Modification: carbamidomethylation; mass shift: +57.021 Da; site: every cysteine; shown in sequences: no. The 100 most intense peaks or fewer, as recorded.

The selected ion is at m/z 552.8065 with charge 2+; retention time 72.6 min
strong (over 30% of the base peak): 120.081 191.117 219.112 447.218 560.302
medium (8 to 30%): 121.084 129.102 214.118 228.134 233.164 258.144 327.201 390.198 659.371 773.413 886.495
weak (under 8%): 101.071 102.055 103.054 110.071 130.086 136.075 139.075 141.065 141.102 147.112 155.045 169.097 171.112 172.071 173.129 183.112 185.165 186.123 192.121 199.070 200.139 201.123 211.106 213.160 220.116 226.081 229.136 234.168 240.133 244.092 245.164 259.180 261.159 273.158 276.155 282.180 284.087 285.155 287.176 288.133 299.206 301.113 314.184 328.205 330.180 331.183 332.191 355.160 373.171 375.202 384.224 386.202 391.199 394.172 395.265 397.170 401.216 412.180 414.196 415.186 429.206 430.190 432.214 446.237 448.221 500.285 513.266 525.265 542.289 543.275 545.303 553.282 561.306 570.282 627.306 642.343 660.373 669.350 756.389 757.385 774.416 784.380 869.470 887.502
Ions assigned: 147.112 -> y1, 276.155 -> y2, 390.198 -> y3, 447.218 -> y4, 560.302 -> y5, 659.371 -> y6, 773.413 -> y7, 886.495 -> y8, 219.112 -> b2, 446.237 -> b4, 545.303 -> b5, 129.102 -> y1-H2O, 130.086 -> y1-NH3, 258.144 -> y2-H2O, 373.171 -> y3-NH3, 429.206 -> y4-H2O, 430.190 -> y4-NH3, 542.289 -> y5-H2O, 543.275 -> y5-NH3, 642.343 -> y6-NH3, 756.389 -> y7-NH3, 869.470 -> y8-NH3, 314.184 -> b3-H2O, 191.117 -> a2, 171.112 -> int LG, 172.071 -> int GN, 185.165 -> int VL-CO, 186.123 -> int NV-CO, 200.139 -> int LN-CO, 213.160 -> int VL, 214.118 -> int NV, 226.081 -> int NE-H2O, 228.134 -> int LN, 233.164 -> int FL-CO, 244.092 -> int NE, 261.159 -> int FL, 285.155 -> int LGN, 301.113 -> int GNE, 327.201 -> int LNV, 375.202 -> int FLN, 384.224 -> int NVLG, 414.196 -> int LGNE, 102.055 -> Imm-E, 120.081 -> Imm-F, 121.084 -> Imm-F M+1, 192.121 -> a2 M+1, 220.116 -> b2 M+1, 229.136 -> int LN M+1, 234.168 -> int FL-CO M+1, 328.205 -> int LNV M+1, 391.199 -> y3 M+1, 448.221 -> y4 M+1, 561.306 -> y5 M+1, 660.373 -> y6 M+1, 774.416 -> y7 M+1, 887.502 -> y8 M+1
Top candidate: AFLNVLGNEK
Assignment confidence: 0.99
Close rivals: none
Chemical formula: C50H81N13O15
Share of listed intensity explained: 86%
Bonds covered: 8 of 9
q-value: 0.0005

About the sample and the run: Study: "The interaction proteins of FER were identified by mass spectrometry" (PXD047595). Sample origin: Arabidopsis thaliana. Digestion enzyme: trypsin. Spectra were recorded on Q Exactive Plus using HCD fragmentation.